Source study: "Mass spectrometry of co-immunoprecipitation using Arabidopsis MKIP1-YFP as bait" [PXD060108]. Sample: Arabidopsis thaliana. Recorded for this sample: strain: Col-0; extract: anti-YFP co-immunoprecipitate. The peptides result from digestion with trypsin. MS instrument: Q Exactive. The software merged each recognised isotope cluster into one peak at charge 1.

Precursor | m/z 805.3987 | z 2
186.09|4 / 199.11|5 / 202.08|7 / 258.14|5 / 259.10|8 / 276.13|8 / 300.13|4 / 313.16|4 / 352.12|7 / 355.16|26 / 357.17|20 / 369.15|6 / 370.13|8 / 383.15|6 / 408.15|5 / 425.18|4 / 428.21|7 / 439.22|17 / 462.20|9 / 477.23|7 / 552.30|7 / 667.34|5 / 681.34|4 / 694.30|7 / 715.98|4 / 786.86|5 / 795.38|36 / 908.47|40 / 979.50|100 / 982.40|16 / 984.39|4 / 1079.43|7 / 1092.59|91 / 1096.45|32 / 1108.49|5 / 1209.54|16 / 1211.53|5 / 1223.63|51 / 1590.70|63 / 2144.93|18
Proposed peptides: {"SNGQMLAINEIYEK": "secure"}
Formula: C69H112N18O24S | Mass error: +0.7 ppm | Explained intensity: 61% | Measured neutral mass: 1608.783 Da
Fragment ions: 979.50 is y8, 1092.59 is y9, 1223.63 is y10, 908.47 is y7, 795.38 is y6, 357.17 is internal-INE, 439.22 is y3, 370.13 is b4-NH3, 259.10 is b3, 428.21 is internal-AINE, 202.08 is b2, 552.30 is y4, 369.15 is b4-H2O, 258.14 is y2-H2O, 667.34 is y11-H2O++, 300.13 is internal-NGQ, 186.09 is internal-GQ, 681.34 is y5